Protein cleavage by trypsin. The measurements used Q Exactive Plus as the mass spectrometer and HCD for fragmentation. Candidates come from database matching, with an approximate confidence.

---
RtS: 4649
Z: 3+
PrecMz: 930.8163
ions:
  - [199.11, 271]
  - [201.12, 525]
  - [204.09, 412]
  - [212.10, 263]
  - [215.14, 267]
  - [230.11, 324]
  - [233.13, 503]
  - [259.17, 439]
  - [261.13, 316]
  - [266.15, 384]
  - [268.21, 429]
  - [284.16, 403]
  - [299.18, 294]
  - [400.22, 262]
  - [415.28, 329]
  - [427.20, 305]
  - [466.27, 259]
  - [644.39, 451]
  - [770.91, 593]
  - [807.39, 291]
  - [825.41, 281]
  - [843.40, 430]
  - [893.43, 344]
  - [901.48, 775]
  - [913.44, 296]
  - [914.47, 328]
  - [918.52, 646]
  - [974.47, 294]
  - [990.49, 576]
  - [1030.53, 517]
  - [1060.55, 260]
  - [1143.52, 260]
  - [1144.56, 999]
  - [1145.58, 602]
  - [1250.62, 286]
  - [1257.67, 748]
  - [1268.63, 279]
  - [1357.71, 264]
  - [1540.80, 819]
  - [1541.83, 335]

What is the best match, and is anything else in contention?
GQLTTDQVFPYPSVLNEEQTQFLK[+8.0142]
P(correct): 0.90

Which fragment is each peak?
268.21 [y2]; 415.28 [y3]; 644.39 [y5]; 901.48 [y7]; 1030.53 [y8]; 1144.56 [y9]; 1257.67 [y10]; 1540.80 [y13]; 770.91 [y13^2]; 1145.58 [y19^2]; 299.18 [b3]; 400.22 [b4]; 990.49 [b9]; 1250.62 [b11]; 825.41 [b8-H2O]; 212.10 [int(QT-H2O)]; 215.14 [int(LT)]; 230.11 [int(QT)]; 233.13 [int(PY-CO)]; 261.13 [int(PY)]; 266.15 [int(PSV-H2O)]; 284.16 [int(PSV)]

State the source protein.
Very long-chain specific acyl-CoA dehydrogenase, mitochondrial (ACADVL, P49748), residues 80 to 103.

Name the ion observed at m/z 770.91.
m/z 770.91: y13^2, the last 13 residues (PSVLNEEQTQFLK), charge 2+.